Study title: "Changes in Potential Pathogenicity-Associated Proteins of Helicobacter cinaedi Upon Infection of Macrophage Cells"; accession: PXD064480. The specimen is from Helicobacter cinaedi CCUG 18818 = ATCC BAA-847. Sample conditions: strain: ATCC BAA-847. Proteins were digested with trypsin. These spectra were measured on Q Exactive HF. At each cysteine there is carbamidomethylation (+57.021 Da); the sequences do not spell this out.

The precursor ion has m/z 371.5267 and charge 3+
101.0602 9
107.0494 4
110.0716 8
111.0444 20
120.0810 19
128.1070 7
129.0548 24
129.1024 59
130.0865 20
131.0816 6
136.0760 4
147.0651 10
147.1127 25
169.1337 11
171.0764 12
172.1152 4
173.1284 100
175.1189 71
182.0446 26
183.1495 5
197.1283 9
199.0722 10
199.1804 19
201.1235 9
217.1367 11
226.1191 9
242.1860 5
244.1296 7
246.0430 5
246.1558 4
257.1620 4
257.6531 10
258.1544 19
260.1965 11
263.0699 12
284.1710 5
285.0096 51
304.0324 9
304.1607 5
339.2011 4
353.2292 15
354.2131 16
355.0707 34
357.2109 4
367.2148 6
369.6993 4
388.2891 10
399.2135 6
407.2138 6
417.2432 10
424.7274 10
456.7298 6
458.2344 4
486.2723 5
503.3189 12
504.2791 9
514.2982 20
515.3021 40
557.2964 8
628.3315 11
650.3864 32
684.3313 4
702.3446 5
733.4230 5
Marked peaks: y(1) (147.1127) | y(2) (260.1965) | y(3) (388.2891) | y(4) (503.3189) | y(5) (650.3864) | y(6)++ (399.2135) | y(7)++ (456.7298) | b(2) (201.1235) | y(1)-H2O (129.1024) | y(1)-NH3 (130.0865) | y(2)-H2O (242.1860) | y(6)-CH4SO (733.4230) | y(6)-CH4SO++ (367.2148) | y(7)-CH4SO++ (424.7274) | a(2) (173.1284) | int DKL (357.2109) | int FDKL (504.2791) | imm(F) (120.0810)
Candidate: SLDM(+15.99)FDKLK, very strong, 99%
Modified residues: oxidation on M4
Calculated monoisotopic mass: 1111.5583 Da
Error: -0.1 ppm
Matched intensity: 37%
Backbone bonds with an ion: 7 of 8
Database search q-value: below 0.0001
Observed mass: 1111.558 Da
Stretches of unproven order: S1-L2